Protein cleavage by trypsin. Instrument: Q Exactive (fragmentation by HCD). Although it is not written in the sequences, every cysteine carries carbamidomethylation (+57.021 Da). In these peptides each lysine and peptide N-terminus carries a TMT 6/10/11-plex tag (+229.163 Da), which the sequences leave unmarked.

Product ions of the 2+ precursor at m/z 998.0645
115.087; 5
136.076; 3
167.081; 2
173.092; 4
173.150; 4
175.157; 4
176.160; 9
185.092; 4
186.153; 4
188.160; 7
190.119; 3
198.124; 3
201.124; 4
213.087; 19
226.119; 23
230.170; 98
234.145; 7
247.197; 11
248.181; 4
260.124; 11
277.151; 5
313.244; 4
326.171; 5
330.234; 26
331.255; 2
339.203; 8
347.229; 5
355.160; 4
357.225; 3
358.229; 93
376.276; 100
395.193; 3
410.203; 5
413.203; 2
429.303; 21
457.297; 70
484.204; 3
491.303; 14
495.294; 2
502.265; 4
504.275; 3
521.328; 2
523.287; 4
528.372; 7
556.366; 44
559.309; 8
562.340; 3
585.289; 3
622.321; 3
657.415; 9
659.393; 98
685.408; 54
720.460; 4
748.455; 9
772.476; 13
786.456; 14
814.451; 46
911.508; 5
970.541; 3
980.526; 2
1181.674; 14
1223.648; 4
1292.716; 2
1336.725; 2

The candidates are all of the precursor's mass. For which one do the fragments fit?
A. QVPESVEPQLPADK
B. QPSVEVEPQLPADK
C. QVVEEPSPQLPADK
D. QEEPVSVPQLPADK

C

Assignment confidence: very high, 99%
Ion assignments: y1 376.276, y2 491.303, y3 562.340, y4 659.393, y5 772.476, y9 1181.674, b1 358.229, b2 457.297, b3 556.366, b4 685.408, b5 814.451, b6 911.508, b9 1223.648, b10 1336.725, y10-18 1292.716, b7-18 980.526, a1 330.234, a2 429.303, a3 528.372, a4 657.415, a5 786.456, int. PS-18 167.081, int. PS 185.092, int. PQ-28 198.124, int. PQ 226.119, int. PQL 339.203, int. PSPQ 410.203, int. PSPQL 523.287, int. PQLPAD 622.321, tag ion 230.170